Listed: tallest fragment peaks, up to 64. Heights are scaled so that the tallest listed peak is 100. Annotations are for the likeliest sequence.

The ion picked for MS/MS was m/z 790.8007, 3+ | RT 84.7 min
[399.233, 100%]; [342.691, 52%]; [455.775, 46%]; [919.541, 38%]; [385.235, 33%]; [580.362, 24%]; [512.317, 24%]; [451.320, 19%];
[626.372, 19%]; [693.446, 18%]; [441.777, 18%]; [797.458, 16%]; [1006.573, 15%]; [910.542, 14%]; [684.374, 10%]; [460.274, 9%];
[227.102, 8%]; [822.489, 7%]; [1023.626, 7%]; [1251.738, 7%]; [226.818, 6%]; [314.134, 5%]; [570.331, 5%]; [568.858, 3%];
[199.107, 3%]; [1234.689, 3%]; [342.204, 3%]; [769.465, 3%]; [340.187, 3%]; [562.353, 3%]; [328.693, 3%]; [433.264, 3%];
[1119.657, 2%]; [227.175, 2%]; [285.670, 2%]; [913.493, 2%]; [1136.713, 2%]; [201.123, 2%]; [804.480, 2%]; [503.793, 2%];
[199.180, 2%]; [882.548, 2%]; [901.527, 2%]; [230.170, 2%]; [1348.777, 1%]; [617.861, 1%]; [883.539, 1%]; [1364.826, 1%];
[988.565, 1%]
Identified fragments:
199.11 → PE-CO internal
199.18 → LI-CO internal
201.12 → IS internal
227.10 → PE internal
227.18 → LI internal
285.67 → b3^2
314.13 → SPE internal
340.19 → PEI internal
342.20 → LLD internal
342.69 → b4^2
399.23 → b5^2
451.32 → y1
455.78 → b6^2
460.27 → y5^2
503.79 → y6^2
512.32 → b7^2
562.35 → y2-H2O
568.86 → b8^2
570.33 → b3
580.36 → y2
617.86 → b9-NH3^2
626.37 → b9^2
684.37 → b4
693.45 → y3
769.47 → a5
797.46 → b5
804.48 → y4-H2O
822.49 → y4
882.55 → a6
901.53 → y5-H2O
910.54 → b6
919.54 → y5
988.57 → y6-H2O
1006.57 → y6
1023.63 → b7
1119.66 → y7
1136.71 → b8
1234.69 → y8
1251.74 → b9
1364.83 → b10
Plausible peptides:
* (+304.21)-HGANLILLDISPEIEK(+304.21), 99%
PTMs: a TMTpro tag on the N-terminus and a TMTpro tag on K16
Share of listed intensity explained: 88%
Bond coverage: 13 of 15
Precursor neutral mass: 2369.380 Da
Order not shown by the fragments: H1-A3

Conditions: The proteins underwent trypsin digestion. Acquisition was done on Orbitrap Fusion Lumos.